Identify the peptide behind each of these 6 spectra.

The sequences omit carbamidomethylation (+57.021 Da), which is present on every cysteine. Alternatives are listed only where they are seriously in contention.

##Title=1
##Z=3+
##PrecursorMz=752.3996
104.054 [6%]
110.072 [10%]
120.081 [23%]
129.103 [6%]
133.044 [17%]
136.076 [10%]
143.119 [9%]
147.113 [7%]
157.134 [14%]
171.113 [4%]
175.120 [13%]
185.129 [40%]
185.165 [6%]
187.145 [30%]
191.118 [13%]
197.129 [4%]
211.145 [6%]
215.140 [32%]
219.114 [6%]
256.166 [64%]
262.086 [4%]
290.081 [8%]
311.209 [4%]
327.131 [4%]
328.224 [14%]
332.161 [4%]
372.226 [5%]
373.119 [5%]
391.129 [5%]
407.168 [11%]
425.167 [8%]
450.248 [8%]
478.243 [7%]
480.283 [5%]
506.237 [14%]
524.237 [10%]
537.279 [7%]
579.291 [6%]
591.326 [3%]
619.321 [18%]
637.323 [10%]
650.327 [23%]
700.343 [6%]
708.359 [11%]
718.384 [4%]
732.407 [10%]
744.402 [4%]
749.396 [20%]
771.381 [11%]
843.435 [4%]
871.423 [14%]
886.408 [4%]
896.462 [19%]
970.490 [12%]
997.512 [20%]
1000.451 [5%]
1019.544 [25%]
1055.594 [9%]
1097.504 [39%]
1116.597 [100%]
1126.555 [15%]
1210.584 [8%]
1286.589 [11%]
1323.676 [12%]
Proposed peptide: TLLVPGDHVLIPNDAYGGTFR
Posterior probability: 0.99
Share of listed intensity explained: 32%
Species: Streptomyces rimosus
Ion assignments: 110.072 imm. H, 120.081 imm. F, 136.076 imm. Y, 175.120 y1, 187.145 a2, 197.129 b2-H2O, 215.140 b2, 327.131 internal PND, 328.224 b3, 407.168 internal PGDH, 506.237 internal PGDHV, 537.279 y5, 619.321 internal PGDHVL, 700.343 y6, 771.381 y7, 886.408 y8, 1000.451 y9, 1097.504 y10, 1210.584 y11, 1323.676 y12

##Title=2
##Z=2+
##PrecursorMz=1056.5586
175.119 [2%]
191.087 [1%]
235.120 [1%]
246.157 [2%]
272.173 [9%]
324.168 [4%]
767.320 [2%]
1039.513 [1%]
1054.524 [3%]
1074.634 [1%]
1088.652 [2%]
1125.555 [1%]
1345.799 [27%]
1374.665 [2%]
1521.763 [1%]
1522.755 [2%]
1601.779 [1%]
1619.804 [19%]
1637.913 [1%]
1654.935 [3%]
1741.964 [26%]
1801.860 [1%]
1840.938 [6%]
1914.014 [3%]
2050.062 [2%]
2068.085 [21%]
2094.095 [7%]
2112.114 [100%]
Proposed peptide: TPGDSPPDTRPAPVPLLEPR
Posterior probability: 0.90
Share of listed intensity explained: 72%
Species: Streptomyces rimosus
Ion assignments: 175.119 y1, 272.173 y2, 767.320 b8, 1088.652 y10, 1345.799 y12, 1637.913 y15-NH3, 1654.935 y15, 1741.964 y16, 1840.938 b18, 1914.014 y18, 2112.114 p

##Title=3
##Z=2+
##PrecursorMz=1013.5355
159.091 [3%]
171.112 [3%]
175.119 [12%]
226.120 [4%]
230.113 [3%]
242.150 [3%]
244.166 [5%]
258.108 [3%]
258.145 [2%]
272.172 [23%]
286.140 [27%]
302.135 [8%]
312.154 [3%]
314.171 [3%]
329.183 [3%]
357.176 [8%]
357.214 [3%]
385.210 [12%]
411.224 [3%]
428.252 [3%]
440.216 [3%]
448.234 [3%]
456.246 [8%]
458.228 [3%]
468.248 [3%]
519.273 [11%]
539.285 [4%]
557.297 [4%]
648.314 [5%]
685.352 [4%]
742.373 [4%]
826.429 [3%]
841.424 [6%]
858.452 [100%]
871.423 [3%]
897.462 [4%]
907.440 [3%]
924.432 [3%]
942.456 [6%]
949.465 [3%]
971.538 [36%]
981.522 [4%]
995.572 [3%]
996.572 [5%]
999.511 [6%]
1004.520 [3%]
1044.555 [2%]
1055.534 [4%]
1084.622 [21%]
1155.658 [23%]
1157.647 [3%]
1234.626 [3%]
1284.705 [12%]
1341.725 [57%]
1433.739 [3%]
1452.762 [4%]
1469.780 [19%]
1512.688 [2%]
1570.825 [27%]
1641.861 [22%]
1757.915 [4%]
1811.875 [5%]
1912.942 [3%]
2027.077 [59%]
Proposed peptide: ADVVATQGEALLPLEACIR
Posterior probability: 0.99
Share of listed intensity explained: 71%
Species: Streptomyces rimosus
Ion assignments: 171.112 internal VA, 175.119 y1, 230.113 internal TQ, 258.108 internal GEA, 258.145 a3, 286.140 b3, 314.171 internal DVV, 357.214 a4, 385.210 b4, 411.224 internal PLEA, 428.252 a5, 448.234 y3, 456.246 b5, 519.273 y4, 539.285 b6-H2O, 557.297 b6, 648.314 y5, 685.352 b7, 742.373 b8, 841.424 y7-NH3, 858.452 y7, 871.423 b9, 942.456 b10, 971.538 y8, 1055.534 b11, 1084.622 y9, 1155.658 y10, 1284.705 y11, 1341.725 y12, 1452.762 y13-NH3, 1469.780 y13, 1570.825 y14, 1641.861 y15

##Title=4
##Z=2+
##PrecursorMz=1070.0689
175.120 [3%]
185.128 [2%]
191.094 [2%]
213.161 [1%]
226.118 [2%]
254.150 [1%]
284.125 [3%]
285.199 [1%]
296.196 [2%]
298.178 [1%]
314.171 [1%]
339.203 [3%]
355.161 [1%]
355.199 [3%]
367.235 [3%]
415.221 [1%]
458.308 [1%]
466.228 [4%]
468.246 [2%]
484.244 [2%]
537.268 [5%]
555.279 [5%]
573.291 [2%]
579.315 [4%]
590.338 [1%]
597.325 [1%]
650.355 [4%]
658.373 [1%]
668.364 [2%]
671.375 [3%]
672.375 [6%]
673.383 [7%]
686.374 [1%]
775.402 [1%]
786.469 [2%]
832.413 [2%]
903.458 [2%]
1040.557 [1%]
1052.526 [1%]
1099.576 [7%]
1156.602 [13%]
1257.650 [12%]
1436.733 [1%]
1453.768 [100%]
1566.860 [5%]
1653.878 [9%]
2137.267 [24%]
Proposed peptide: LAETASLPVTGPVAGSGEEVVR
Posterior probability: 0.99
Share of listed intensity explained: 68%
Species: Streptomyces rimosus
Ion assignments: 175.120 y1, 185.128 b2, 254.150 internal GPV, 298.178 internal SLP, 314.171 b3, 355.199 internal PVTG, 415.221 b4, 468.246 b5-H2O, 555.279 b6-H2O, 573.291 b6, 668.364 b7-H2O, 686.374 b7, 775.402 y7, 832.413 y8, 903.458 y9, 1040.557 b11, 1099.576 y11, 1156.602 y12, 1257.650 y13, 1436.733 y15-NH3, 1453.768 y15, 1566.860 y16, 1653.878 y17

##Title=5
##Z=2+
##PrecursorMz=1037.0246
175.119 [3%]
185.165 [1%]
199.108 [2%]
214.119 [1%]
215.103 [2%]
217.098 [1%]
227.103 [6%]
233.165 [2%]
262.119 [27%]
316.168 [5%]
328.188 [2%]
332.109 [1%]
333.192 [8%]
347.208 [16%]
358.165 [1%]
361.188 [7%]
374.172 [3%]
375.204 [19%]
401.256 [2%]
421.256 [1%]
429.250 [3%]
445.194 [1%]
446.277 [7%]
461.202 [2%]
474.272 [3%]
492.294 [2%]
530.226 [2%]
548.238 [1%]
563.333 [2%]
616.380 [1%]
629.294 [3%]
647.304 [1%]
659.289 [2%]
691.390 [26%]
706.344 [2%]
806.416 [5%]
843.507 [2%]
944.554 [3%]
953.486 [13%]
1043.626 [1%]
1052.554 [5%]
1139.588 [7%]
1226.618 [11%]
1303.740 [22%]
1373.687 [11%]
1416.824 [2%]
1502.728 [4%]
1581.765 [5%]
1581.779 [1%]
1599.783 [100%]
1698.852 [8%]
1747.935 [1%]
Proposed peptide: GGFIVPEFSSVFDGAAAFVR
Posterior probability: 0.99
Share of listed intensity explained: 81%
Species: Streptomyces rimosus
Ion assignments: 175.119 y1, 199.108 internal PE-CO, 214.119 internal AAA, 227.103 internal PE, 262.119 b3, 347.208 a4, 361.188 internal AAAF, 374.172 internal PEF, 375.204 b4, 421.256 y3, 446.277 a5, 461.202 internal PEFS, 474.272 b5, 492.294 y4, 548.238 internal PEFSS, 563.333 y5, 647.304 internal PEFSSV, 691.390 y7, 806.416 y8, 953.486 y9, 1052.554 y10, 1139.588 y11, 1226.618 y12, 1373.687 y13, 1502.728 y14, 1581.765 b16, 1599.783 y15, 1698.852 y16

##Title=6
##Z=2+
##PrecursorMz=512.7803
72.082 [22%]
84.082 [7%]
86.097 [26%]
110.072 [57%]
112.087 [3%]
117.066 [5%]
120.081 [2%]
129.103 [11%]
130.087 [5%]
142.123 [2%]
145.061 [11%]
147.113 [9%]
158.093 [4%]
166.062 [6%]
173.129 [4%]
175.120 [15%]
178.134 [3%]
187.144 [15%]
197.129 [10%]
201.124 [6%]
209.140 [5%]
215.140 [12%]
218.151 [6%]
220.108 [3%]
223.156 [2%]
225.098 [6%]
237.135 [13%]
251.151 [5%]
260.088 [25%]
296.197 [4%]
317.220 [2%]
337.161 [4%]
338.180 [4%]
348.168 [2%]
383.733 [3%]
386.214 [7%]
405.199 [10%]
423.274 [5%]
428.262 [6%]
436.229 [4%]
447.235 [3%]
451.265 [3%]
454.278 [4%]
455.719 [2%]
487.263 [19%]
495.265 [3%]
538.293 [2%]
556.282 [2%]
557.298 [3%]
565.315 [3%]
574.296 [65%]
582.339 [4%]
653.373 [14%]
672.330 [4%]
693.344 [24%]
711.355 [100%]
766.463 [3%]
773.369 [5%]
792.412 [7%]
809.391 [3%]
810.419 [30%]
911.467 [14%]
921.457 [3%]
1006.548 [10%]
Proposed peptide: LTVHSTGPGR
Posterior probability: 0.99
Share of listed intensity explained: 71%
Species: Streptomyces rimosus
Ion assignments: 72.082 imm. V, 86.097 imm. L/I, 110.072 imm. H, 112.087 imm. R-NH3, 158.093 y1-NH3, 173.129 internal TV-CO, 175.120 y1, 187.144 a2, 197.129 b2-H2O, 201.124 internal TV, 209.140 internal VH-CO, 215.140 b2, 225.098 internal HS, 237.135 internal VH, 296.197 b3-H2O, 338.180 internal TVH, 386.214 y4, 423.274 a4, 447.235 y9-H2O++, 451.265 b4, 487.263 y5, 538.293 b5, 556.282 y6-H2O, 574.296 y6, 693.344 y7-H2O, 711.355 y7, 792.412 y8-H2O, 810.419 y8, 911.467 y9

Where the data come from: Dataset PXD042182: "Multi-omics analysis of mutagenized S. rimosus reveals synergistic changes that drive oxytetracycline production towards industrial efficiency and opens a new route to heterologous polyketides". Taxon: Streptomyces rimosus subsp. rimosus. Protein cleavage by trypsin. Spectra from Q Exactive HF. Peaks come from MaxQuant's processed lists, in which most multiply charged fragments are given as 1+.